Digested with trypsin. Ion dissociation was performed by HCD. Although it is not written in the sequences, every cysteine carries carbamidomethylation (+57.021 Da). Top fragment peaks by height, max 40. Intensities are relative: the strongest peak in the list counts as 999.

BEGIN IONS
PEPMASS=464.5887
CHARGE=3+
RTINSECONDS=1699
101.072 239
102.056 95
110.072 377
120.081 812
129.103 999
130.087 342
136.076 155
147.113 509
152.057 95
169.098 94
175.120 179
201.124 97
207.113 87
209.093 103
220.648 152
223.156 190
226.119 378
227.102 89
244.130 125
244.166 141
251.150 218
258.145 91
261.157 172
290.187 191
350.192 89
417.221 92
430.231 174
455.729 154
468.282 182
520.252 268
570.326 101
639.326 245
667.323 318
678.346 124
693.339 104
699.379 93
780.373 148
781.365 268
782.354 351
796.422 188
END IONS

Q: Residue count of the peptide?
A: 12 residues in total.

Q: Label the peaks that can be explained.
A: 147.113 -> y1, 244.166 -> y2, 570.326 -> y5, 350.192 -> y6++, 796.422 -> y7, 258.145 -> b2, 468.282 -> b4, 129.103 -> y1-H2O, 130.087 -> y1-NH3, 169.098 -> b3-H2O++, 101.072 -> immonium Q, 102.056 -> immonium E

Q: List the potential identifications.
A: KEPIQPETPQPK
Certainty: very strong

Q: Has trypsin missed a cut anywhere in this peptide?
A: 1 altogether: after K1.

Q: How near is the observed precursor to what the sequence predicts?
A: Calculation gives m/z 464.5892, hence an error of -1.0 ppm.